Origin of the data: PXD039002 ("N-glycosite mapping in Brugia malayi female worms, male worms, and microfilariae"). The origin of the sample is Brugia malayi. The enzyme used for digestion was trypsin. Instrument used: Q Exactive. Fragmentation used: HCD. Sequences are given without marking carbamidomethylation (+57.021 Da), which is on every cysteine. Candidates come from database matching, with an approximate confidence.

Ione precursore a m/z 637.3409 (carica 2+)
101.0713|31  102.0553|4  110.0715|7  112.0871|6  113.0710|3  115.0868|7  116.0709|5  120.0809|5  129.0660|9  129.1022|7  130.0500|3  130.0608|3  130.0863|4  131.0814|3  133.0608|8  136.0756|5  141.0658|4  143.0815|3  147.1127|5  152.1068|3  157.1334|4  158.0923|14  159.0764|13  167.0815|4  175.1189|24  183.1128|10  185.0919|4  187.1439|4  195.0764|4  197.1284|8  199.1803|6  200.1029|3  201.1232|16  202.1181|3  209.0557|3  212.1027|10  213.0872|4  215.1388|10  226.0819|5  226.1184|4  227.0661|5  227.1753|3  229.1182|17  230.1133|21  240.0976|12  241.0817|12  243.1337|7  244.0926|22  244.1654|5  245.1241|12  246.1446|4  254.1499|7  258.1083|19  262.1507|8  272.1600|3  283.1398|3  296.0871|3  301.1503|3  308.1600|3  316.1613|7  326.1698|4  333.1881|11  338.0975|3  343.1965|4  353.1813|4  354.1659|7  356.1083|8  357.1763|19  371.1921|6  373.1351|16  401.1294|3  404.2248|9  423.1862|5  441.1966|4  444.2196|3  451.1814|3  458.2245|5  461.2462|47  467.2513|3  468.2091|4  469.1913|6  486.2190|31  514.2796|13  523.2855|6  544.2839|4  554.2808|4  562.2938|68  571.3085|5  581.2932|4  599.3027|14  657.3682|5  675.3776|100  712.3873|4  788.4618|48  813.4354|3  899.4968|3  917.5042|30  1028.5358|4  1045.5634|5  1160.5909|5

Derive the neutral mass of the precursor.
M = (m/z − 1.00728) × 2 = 1272.667 Da.

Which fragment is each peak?
y1 175.1189
y2 262.1507
y3 333.1881
y4 404.2248
y5 461.2462
y6 562.2938
y7 675.3776
y8 788.4618
y9 917.5042
y10 1045.5634
y10^2+ 523.2855
y11 1160.5909
b2 229.1182
b3 357.1763
b4 486.2190
b5 599.3027
b6 712.3873
b7 813.4354
y1-NH3 158.0923
y2-NH3 245.1241
y3-NH3 316.1613
y5-NH3 444.2196
y6-H2O 544.2839
y7-H2O 657.3682
y9-H2O 899.4968
y10-NH3 1028.5358
y10-H2O^2+ 514.2796
b4-H2O 468.2091
b4-NH3 469.1913
b5-H2O 581.2932
a2 201.1232
a4 458.2245
a5 571.3085
AA-CO internal 115.0868
GA internal 129.0660
TG-CO internal 131.0814
TG-H2O internal 141.0658
AA internal 143.0815
TG internal 159.0764
LT-CO internal 187.1439
LT-H2O internal 197.1284
IL-CO internal 199.1803
GAA internal 200.1029
TGA-H2O internal 212.1027
LT internal 215.1388
IL internal 227.1753
TGA internal 230.1133
QE-H2O internal 240.0976
EI internal 243.1337
DQ internal 244.0926
LTG-H2O internal 254.1499
QE internal 258.1083
LTG internal 272.1600
TGAA internal 301.1503
LTGA internal 343.1965
QEI-H2O internal 353.1813
QEI internal 371.1921
DQE internal 373.1351
immonium Q 101.0713
immonium E 102.0553
immonium R-NH3 112.0871

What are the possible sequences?
LDQEILTGAASR
Confidence in the match: 0.99